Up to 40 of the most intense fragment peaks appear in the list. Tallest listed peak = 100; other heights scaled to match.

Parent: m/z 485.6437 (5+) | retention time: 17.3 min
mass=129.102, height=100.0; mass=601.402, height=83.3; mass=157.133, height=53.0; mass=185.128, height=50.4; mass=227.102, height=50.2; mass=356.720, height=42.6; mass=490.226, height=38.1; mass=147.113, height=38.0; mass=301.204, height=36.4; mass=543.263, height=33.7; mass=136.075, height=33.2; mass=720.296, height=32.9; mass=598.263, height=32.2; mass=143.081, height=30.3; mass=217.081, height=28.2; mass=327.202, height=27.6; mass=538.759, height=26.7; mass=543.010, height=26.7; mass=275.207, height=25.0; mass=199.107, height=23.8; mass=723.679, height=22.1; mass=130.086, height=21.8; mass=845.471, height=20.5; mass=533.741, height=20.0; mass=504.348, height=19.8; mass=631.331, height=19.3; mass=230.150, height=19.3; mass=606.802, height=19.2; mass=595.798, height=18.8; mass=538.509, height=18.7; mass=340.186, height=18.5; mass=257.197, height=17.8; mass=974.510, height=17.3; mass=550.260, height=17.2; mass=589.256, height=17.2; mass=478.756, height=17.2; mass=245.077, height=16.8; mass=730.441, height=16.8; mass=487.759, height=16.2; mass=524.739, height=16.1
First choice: IAAPELHKGDSDSEEDEPTKKK
Reliability: 90%
Not ruled out: -
PTMs: none | Formula: C102H166N28O40 | Cleavages seen: 10 of 21 | Source protein: Proline-rich protein PRCC (PRCC, Q92733) | Residues: 147-168 | Organism: Homo sapiens | Neutral mass: 2423.182 Da | Order not shown by the fragments: I1-A2, P4-D12, S13-E14, T19-K20
Fragment assignments: 129.10 y1-H2O | 130.09 y1-NH3 | 143.08 internal AA | 147.11 y1 | 157.13 a2 | 185.13 b2 | 199.11 internal PT | 217.08 internal SE | 227.10 internal PE | 230.15 internal TK | 245.08 internal ED | 257.20 y2-H2O | 275.21 y2 | 301.20 y5^2 | 327.20 internal PTK | 340.19 internal PEL | 356.72 y6-H2O^2 | 478.76 y8-H2O^2 | 487.76 y8^2 | 504.35 y4 | 595.80 y10^2 | 601.40 y5 | 606.80 prec^4 | 723.68 y19^3 | 730.44 y6 | 845.47 y7 | 974.51 y8

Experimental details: The specimen is from Homo sapiens. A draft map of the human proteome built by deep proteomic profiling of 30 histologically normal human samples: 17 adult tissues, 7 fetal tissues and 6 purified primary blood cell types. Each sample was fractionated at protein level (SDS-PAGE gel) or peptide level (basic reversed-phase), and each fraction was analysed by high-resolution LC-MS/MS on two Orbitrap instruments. The sample: clinical group: histologically normal; time: fetal; material: heart; extract: basic reversed-phase peptide fractionation; method: basic reversed-phase fractionation, LTQ Orbitrap Elite; fraction: 07. Proteins were proteolysed with trypsin. Fragment ions were generated by HCD.